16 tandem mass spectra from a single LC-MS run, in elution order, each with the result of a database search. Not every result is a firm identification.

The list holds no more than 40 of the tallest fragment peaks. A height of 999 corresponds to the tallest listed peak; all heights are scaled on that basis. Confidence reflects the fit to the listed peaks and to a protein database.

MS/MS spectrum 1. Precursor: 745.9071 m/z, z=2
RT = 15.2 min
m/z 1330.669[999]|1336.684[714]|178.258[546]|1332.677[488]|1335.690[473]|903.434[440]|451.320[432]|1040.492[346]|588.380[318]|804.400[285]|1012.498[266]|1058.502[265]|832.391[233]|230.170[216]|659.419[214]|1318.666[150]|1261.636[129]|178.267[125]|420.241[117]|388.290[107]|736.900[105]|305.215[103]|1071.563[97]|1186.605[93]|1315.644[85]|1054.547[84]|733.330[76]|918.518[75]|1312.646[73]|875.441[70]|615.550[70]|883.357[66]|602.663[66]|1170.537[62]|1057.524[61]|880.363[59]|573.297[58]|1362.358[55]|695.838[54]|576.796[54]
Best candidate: (tmtpro)-DH(ox)C(cam)VAHK(tmtpro) - 0.90
Elemental formula: C51[13C]14H105N15[15N]4O18S; Precursor mass error: +2.7 ppm; Explained intensity: 40%; Precursor neutral mass: 1489.800 Da
Peaks accounted for: 903.434 b5, 451.320 y1, 1040.492 b6, 588.380 y2, 804.400 a4, 1012.498 a6, 832.391 b4, 659.419 y3, 420.241 b1, 736.900 precursor-H2O(2+), 305.215 cleaved tag, 1071.563 y6, 1054.547 y6-NH3, 733.330 b3, 918.518 y5, 875.441 a5, 573.297 b2

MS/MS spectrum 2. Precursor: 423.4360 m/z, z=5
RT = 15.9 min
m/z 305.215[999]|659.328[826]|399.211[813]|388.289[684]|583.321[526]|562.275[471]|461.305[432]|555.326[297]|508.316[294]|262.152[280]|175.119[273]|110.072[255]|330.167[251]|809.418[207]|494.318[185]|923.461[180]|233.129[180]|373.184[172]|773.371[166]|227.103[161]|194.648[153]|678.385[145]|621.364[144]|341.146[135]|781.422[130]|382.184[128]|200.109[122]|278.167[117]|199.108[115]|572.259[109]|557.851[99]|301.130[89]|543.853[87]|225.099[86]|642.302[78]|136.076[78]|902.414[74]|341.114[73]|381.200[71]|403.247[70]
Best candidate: VK(tmtpro)TDRPLPENPYHSR - 0.99
Elemental formula: C87[13C]7H150N26[15N]2O27; Precursor mass error: +1.7 ppm; Explained intensity: 59%; Precursor neutral mass: 2112.144 Da
Peaks accounted for: 305.215 cleaved tag, 659.328 y5, 399.211 y3, 562.275 y4, 262.152 y2, 175.119 y1, 110.072 imm(H), 330.167 y5(2+), 373.184 int(TDR), 773.371 y6, 227.103 int(PE), 341.146 int(PEN), 382.184 y3-NH3, 200.109 y3(2+), 199.108 int(PE-CO), 557.851 b7(2+), 301.130 int(YH), 225.099 int(HS), 642.302 y5-NH3, 136.076 imm(Y), 902.414 y7, 381.200 y3-H2O

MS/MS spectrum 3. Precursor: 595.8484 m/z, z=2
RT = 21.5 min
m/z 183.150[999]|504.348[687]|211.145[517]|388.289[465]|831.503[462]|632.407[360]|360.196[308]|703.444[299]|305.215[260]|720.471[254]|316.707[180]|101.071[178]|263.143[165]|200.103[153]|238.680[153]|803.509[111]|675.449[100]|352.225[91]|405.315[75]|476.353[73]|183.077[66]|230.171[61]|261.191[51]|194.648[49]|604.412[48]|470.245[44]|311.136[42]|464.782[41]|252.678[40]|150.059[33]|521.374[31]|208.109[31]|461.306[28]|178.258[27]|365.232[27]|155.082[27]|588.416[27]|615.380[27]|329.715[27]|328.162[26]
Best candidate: K(tmtpro)AQAQPIM - 0.90
Elemental formula: C46[13C]7H92N12[15N]2O14S; Precursor mass error: +0.7 ppm; Explained intensity: 76%; Precursor neutral mass: 1189.682 Da
Peaks accounted for: 183.150 int(PI-CO), 504.348 b2, 211.145 int(PI), 831.503 b5, 632.407 b3, 360.196 y3, 703.444 b4, 305.215 cleaved tag, 101.071 imm(Q), 263.143 y2, 200.103 int(AQ), 803.509 a5, 675.449 a4, 352.225 b4(2+), 405.315 a1, 476.353 a2, 604.412 a3, 470.245 y4-H2O, 464.782 b6(2+), 150.059 y1, 615.380 b3-NH3, 328.162 int(QAQ)

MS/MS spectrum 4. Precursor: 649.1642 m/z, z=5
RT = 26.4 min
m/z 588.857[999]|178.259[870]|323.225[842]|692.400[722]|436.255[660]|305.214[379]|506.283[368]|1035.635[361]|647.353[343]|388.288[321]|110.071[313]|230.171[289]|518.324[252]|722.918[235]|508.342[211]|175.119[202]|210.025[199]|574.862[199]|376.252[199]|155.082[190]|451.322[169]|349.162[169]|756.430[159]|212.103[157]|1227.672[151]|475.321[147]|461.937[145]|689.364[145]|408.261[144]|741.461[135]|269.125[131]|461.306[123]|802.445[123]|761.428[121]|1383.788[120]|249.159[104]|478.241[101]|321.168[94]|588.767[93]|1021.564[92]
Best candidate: (tmtpro)-MPGGPK(tmtpro)PGGGPGMGAPGGHPK(tmtpro)PPHR selected as M+1 - 0.90
Elemental formula: C125[13C]21H233N37[15N]6O35S2; Explained intensity: 57%; Precursor neutral mass: 3240.785 Da (M+1 peak)
Peaks accounted for: 588.857 b6(2+), 692.400 y10(2+), 436.255 b1, 305.214 cleaved tag, 506.283 y4, 1035.635 y6, 647.353 b4, 110.071 imm(H), 518.324 y6(2+), 722.918 b10(2+), 175.119 y1, 155.082 int(PG), 349.162 int(PGGH), 756.430 y12(2+), 212.103 int(PGG), 461.937 y10(3+), 408.261 a1, 741.461 int(PGGPK(tmtpro)), 269.125 int(PGGG), 1383.788 y10

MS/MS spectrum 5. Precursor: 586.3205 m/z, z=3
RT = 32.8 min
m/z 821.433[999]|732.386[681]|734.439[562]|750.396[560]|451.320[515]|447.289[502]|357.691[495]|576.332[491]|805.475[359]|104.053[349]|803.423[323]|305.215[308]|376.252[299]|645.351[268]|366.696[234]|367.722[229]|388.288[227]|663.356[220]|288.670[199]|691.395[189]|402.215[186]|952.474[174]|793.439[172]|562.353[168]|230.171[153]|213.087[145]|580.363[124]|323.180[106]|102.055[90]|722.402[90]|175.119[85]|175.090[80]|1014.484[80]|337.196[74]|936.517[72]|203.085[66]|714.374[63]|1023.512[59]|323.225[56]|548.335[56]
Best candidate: (tmtpro)-AAESSAMAAT(-h2o)EK(tmtpro) - 0.85 or another sequence or form - 0.15
Elemental formula: C62[13C]14H127N15[15N]4O25S; Precursor mass error: +4.2 ppm; Explained intensity: 77%; Precursor neutral mass: 1755.940 Da
Peaks accounted for: 821.433 b6, 732.386 b5-H2O, 734.439 y4, 750.396 b5, 451.320 y1, 447.289 b2, 576.332 b3, 805.475 y5, 104.053 imm(M), 803.423 b6-H2O, 305.215 cleaved tag, 376.252 b1, 645.351 b4-H2O, 367.722 y4(2+), 952.474 b7, 793.439 a6, 562.353 y2-H2O, 213.087 int(T(-h2o)E), 580.363 y2, 102.055 imm(E), 722.402 a5, 175.090 int(AM-CO), 936.517 y6, 203.085 int(AM), 1023.512 b8, 548.335 a3

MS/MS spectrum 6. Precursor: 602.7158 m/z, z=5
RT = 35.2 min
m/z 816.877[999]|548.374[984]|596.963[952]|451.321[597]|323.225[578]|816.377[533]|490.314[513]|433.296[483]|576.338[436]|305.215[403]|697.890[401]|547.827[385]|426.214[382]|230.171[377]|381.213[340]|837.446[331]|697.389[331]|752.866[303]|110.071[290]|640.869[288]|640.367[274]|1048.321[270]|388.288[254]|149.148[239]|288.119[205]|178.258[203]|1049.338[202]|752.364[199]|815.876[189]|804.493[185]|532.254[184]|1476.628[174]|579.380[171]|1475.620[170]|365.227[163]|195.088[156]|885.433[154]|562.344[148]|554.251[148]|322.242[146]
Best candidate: (tmtpro)-QK(tmtpro)NN(deam)GQNLDEDLGHC(cam)EPK(tmtpro) - 0.95
Elemental formula: C108[13C]21H208N30[15N]6O43S; Precursor mass error: -0.6 ppm; Explained intensity: 45%; Precursor neutral mass: 3008.543 Da
Peaks accounted for: 548.374 y2, 451.321 y1, 490.314 b3(2+), 433.296 b2(2+), 576.338 b5(2+), 305.215 cleaved tag, 697.890 b7(2+) isotope, 547.827 b4(2+), 837.446 y4, 697.389 b7(2+), 752.866 y10(2+) isotope, 110.071 imm(H), 640.869 b6(2+) isotope, 640.367 b6(2+), 752.364 y10(2+)

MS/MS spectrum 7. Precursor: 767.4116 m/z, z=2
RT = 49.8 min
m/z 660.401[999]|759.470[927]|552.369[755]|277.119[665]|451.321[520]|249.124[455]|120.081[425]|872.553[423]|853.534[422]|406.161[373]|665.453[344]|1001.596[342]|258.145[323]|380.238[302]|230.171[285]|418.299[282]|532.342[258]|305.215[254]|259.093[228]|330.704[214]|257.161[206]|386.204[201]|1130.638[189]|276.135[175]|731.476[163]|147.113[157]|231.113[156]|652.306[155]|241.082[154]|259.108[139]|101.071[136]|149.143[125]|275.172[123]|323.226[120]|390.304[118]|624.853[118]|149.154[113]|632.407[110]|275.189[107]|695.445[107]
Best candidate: FEEFQSTLTK(tmtpro) - 0.99
Elemental formula: C64[13C]7H109N13[15N]2O22; Precursor mass error: +2.6 ppm; Explained intensity: 38%; Precursor neutral mass: 1532.809 Da
Peaks accounted for: 552.369 y2, 277.119 b2, 451.321 y1, 249.124 a2, 120.081 imm(F), 853.534 y5, 406.161 b3, 665.453 y3, 305.215 cleaved tag, 259.108 b2-H2O, 101.071 imm(Q)

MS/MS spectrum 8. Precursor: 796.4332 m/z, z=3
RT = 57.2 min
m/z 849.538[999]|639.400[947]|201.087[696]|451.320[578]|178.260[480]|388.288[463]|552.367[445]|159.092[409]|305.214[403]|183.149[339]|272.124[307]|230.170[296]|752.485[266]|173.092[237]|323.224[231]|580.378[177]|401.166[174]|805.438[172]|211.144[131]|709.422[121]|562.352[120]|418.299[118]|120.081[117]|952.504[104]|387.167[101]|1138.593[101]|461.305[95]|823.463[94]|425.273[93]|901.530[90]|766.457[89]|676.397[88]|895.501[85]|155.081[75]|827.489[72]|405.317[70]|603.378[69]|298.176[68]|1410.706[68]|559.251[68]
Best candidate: AEAEWFK(tmtpro)ENEPLSTK(tmtpro) - 0.99
Elemental formula: C96[13C]14H169N21[15N]4O33; Precursor mass error: +4.7 ppm; Explained intensity: 76%; Precursor neutral mass: 2386.278 Da
Peaks accounted for: 849.538 y5, 639.400 y3, 201.087 b2, 451.320 y1, 552.367 y2, 159.092 imm(W), 305.214 cleaved tag, 183.149 int(PL-CO), 272.124 b3, 752.485 y4, 173.092 a2, 580.378 int(FK(tmtpro)), 401.166 b4, 805.438 int(K(tmtpro)ENE), 211.144 int(PL), 709.422 int(FK(tmtpro)E), 562.352 int(K(tmtpro)E), 120.081 imm(F), 387.167 int(AEW), 823.463 int(FK(tmtpro)EN), 425.273 y5(2+), 766.457 int(WFK(tmtpro)), 676.397 int(K(tmtpro)EN), 895.501 int(EWFK(tmtpro)), 827.489 y9(2+), 298.176 int(PLS)

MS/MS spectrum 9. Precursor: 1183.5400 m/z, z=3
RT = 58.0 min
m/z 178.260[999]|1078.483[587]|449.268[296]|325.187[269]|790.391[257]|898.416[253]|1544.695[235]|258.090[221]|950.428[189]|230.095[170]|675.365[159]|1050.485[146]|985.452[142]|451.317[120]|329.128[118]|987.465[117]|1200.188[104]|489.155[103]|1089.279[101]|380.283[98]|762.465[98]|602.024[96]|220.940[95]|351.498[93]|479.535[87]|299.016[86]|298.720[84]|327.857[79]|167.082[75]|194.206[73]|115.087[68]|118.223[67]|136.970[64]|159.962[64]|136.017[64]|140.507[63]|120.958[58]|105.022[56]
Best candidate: (tmtpro)-GSPEDC(cam)QPC(cam)AC(cam)PLNIPSNNFSPTC(cam)HLDR selected as M+1 - 0.85 or another sequence or form - 0.15
Elemental formula: C140[13C]7H228N42[15N]2O50S4; Explained intensity: 45%; Precursor neutral mass: 3547.598 Da (M+1 peak)
Peaks accounted for: 1078.483 b7, 449.268 b2, 325.187 int(PLN), 790.391 b5, 898.416 y7, 1544.695 y13, 950.428 b6, 675.365 b4, 1050.485 a7, 985.452 y8, 329.128 int(PC(cam)A), 489.155 int(PC(cam)AC(cam))

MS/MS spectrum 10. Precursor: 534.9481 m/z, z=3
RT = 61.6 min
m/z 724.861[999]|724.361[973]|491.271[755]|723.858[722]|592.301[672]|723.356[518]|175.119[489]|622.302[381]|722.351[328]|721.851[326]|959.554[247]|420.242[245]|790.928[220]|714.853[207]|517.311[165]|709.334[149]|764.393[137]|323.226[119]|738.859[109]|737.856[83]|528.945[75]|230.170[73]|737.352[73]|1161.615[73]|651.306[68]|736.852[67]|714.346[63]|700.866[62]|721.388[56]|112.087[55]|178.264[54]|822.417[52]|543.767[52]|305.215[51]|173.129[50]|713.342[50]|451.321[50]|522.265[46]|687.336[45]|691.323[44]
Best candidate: (tmtpro)-DSDSILETLQR with a sodium ion in place of a proton (+21.982 Da) (unlocalised) - 0.90
Precursor neutral mass: 1601.822 Da
Peaks accounted for: 491.271 y8(2+), 592.301 y10(2+), 175.119 y1, 622.302 b3, 420.242 b1, 517.311 y4, 709.334 b4, 764.393 y6-NH3, 528.945 precursor-H2O(3+), 651.306 y5-NH3, 112.087 imm(R-NH3), 822.417 b5, 305.215 cleaved tag, 691.323 b4-H2O

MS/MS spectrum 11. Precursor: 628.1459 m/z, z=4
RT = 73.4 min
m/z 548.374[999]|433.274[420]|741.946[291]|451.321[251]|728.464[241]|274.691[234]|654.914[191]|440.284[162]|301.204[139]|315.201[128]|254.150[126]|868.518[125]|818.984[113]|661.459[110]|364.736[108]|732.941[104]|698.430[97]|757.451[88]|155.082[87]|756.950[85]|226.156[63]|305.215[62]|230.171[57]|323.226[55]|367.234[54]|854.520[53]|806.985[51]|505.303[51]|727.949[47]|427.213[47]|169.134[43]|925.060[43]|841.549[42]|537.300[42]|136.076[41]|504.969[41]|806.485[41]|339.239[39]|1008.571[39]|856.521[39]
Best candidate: QAK(tmtpro)TLNSAANK(tmtpro)LIPK(tmtpro) - 0.65 or another sequence or form - 0.35
Precursor neutral mass: 2508.554 Da
Peaks accounted for: 548.374 y2, 451.321 y1, 274.691 y2(2+), 868.518 b11(2+), 661.459 y3, 305.215 cleaved tag, 367.234 b4(2+), 925.060 b12(2+)

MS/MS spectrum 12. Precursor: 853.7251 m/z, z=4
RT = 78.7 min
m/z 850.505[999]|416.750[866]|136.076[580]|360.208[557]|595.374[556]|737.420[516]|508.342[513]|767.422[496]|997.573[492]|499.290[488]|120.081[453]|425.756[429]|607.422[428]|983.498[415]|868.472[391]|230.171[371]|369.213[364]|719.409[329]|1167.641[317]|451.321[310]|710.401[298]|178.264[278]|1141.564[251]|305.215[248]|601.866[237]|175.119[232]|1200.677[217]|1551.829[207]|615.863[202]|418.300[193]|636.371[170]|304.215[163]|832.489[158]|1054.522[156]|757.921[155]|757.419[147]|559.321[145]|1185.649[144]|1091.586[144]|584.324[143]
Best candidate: (tmtpro)-K(tmtpro)YC(cam)GLPGEYWLGNDK(tmtpro)ISQLTR selected as M+1 - 0.45 or (tmtpro)-K(tmtpro)YC(cam)GLPGEYWLGN(deam)DK(tmtpro)ISQLTR - 0.10 or another sequence or form - 0.45
Precursor neutral mass: 3410.871 Da (M+1 peak)
Peaks accounted for for the first candidate: 136.076 imm(Y), 499.290 y4-H2O, 1167.641 y18-NH3(2+), 305.215 cleaved tag, 175.119 y1, 615.863 b5(2+), 757.921 b8(2+) isotope, 757.419 b8(2+), 559.321 b4(2+)

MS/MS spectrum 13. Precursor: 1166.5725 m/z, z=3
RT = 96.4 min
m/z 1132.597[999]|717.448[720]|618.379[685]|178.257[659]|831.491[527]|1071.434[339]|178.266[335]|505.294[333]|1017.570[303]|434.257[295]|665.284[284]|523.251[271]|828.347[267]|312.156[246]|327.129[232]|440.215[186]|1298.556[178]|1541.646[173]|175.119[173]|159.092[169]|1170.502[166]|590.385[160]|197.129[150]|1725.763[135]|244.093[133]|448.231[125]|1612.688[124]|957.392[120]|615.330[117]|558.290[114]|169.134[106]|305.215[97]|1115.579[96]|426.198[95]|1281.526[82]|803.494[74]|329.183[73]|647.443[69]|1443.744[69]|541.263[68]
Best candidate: (tmtpro)-EALVNWDPVDQTVLANEQVNEYGC(cam)SWR selected as M+1 - 0.98
Elemental formula: C147[13C]7H231N39[15N]2O50S; Explained intensity: 80%; Precursor neutral mass: 3496.696 Da (M+1 peak)
Peaks accounted for: 1132.597 b7, 717.448 b4, 618.379 b3, 831.491 b5, 1071.434 y8, 505.294 b2, 1017.570 b6, 434.257 b1, 665.284 y5, 828.347 y6, 312.156 int(DPV), 440.215 int(PVDQ), 1298.556 y10, 1541.646 y12, 175.119 y1, 159.092 imm(W), 1170.502 y9, 590.385 a3, 197.129 int(PV), 1725.763 y14, 244.093 int(DQ), 448.231 y3, 1612.688 y13, 957.392 y7, 169.134 int(PV-CO), 305.215 cleaved tag, 1115.579 b7-NH3, 1281.526 y10-NH3, 803.494 a5, 329.183 int(QTV), 1443.744 b10, 541.263 int(PVDQT)

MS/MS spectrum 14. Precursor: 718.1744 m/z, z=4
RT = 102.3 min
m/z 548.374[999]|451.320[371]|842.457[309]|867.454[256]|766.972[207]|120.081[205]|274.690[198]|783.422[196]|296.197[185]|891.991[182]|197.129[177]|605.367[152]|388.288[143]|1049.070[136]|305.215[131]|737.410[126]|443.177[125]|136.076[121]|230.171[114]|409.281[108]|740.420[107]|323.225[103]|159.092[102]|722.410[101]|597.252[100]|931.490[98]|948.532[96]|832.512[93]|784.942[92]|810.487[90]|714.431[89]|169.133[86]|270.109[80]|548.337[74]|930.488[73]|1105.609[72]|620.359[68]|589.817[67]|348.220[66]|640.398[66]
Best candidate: (tmtpro)-VSEYFLTALIVDK(tmtpro)NTNK(tmtpro) selected as M+2 - 0.45 or (tmtpro)-VSEYFLTALIVDK(tmtpro)NTN(deam)K(tmtpro) selected as M+1 - 0.25 or (tmtpro)-VSEYFLTALIVDK(tmtpro)N(deam)TNK(tmtpro) selected as M+1 - 0.10 or another sequence or form - 0.20
Precursor neutral mass: 2868.668 Da (M+2 peak)
Peaks accounted for for the first candidate: 451.320 y1, 120.081 imm(F), 783.422 b4, 305.215 cleaved tag, 136.076 imm(Y), 931.490 b5 isotope, 548.337 y2-NH3, 930.488 b5, 620.359 b3

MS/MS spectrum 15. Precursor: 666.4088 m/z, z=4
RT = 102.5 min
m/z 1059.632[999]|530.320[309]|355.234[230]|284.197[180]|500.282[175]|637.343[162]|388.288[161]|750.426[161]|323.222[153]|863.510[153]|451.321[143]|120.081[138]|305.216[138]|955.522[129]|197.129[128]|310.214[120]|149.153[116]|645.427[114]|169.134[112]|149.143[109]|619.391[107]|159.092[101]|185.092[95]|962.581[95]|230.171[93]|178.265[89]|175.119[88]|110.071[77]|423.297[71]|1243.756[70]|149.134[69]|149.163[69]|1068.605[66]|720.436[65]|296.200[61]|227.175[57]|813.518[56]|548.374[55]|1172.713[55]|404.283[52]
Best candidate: K(tmtpro)WTTTTLGLLAIPVIIHPIDR - 0.75 or (tmtpro)-KWTTTTLGLLAIPVIIHPIDR - 0.25
Precursor neutral mass: 2661.606 Da
Peaks accounted for for the first candidate: 1059.632 y9, 530.320 y9(2+), 355.234 int(GLLA), 284.197 int(LGL), 500.282 y4, 637.343 y5, 750.426 y6, 863.510 y7, 305.216 cleaved tag, 197.129 int(PV), 310.214 int(IPV), 169.134 int(PV-CO), 619.391 b2, 159.092 imm(W), 962.581 y8, 175.119 y1, 110.071 imm(H), 423.297 int(IPVI), 1243.756 y11, 720.436 b3, 227.175 int(LL), 1172.713 y10

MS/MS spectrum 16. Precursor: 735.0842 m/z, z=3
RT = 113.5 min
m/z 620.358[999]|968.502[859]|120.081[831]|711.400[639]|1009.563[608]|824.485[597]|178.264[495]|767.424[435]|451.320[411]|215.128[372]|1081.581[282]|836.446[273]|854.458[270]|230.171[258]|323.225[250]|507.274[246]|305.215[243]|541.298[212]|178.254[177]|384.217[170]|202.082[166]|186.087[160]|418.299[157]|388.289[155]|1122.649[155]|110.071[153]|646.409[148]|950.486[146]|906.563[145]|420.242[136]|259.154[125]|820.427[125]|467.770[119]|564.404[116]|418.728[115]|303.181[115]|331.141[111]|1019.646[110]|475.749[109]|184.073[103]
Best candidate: (tmtpro)-DSIFSNLIGQLD(-h2o)YK(tmtpro) - 0.90
Elemental formula: C89[13C]14H161N19[15N]4O29; Precursor mass error: +5.7 ppm; Explained intensity: 68%; Precursor neutral mass: 2202.231 Da
Peaks accounted for: 620.358 b3, 968.502 b6, 120.081 imm(F), 711.400 y3, 1009.563 y6, 824.485 y4, 767.424 b4, 451.320 y1, 1081.581 b7, 836.446 b5-H2O, 854.458 b5, 507.274 b2, 305.215 cleaved tag, 202.082 int(SN), 186.087 int(GQ), 1122.649 y7, 950.486 b6-H2O, 420.242 b1, 467.770 y5-H2O(2+), 184.073 int(SN-H2O)

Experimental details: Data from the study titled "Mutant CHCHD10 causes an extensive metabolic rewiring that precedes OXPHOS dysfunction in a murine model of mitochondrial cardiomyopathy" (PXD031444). Sample organism: Mus musculus. Conditions of this sample: material: heart. Proteins were digested with trypsin. Run on Orbitrap Fusion Lumos, fragmented with HCD.